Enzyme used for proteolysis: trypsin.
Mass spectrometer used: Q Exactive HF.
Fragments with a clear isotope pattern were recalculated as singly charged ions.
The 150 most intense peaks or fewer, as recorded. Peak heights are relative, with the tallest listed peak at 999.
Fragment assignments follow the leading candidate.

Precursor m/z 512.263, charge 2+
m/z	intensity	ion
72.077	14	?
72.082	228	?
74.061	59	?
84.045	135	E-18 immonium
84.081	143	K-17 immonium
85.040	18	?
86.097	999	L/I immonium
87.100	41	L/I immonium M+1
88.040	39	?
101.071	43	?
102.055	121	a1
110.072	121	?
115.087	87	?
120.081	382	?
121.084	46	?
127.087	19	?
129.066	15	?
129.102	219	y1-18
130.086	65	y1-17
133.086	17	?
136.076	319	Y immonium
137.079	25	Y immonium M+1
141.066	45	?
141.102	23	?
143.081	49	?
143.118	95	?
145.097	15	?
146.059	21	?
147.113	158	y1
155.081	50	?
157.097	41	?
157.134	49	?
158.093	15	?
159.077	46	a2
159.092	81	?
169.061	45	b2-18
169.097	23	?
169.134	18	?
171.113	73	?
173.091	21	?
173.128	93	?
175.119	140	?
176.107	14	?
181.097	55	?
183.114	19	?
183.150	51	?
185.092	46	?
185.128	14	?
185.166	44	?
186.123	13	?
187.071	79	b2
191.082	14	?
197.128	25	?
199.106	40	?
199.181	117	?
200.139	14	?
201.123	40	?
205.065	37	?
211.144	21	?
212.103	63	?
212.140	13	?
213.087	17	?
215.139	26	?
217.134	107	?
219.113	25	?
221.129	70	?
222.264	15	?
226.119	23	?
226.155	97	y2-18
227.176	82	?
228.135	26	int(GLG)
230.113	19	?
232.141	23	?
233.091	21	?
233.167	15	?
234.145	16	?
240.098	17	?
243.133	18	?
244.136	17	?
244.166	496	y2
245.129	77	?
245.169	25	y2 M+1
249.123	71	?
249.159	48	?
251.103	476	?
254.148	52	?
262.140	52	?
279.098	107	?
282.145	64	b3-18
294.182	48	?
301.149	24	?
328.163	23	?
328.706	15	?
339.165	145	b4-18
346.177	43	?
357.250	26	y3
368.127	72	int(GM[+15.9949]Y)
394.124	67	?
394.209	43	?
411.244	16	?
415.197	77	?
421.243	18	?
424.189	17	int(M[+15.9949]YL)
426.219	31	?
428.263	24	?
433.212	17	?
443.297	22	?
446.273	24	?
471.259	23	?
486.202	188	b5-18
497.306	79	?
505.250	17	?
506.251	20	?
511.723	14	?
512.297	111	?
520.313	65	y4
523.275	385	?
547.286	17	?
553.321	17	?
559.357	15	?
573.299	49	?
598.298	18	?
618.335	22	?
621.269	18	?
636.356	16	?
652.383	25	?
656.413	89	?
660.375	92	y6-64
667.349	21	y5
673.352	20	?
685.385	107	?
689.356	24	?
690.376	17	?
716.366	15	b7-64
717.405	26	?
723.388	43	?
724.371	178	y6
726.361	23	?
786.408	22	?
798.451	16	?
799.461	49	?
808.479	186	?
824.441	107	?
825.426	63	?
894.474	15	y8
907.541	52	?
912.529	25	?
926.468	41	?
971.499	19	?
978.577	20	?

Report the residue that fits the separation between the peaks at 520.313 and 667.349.
The two peaks differ by 147.036; this matches methionine (M) with oxidation, residue mass 147.035.

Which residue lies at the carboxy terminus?
That is lysine (K).

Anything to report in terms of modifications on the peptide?
Yes, the following: oxidation on M5.

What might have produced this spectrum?
EGLGM[+15.9949]YLPK (99%)

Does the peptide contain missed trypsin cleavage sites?
None.

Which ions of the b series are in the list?
b2.

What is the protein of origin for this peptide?
Transport protein USO1 (SMACR_09359, A0A8S8ZFR5), residues 678 to 686.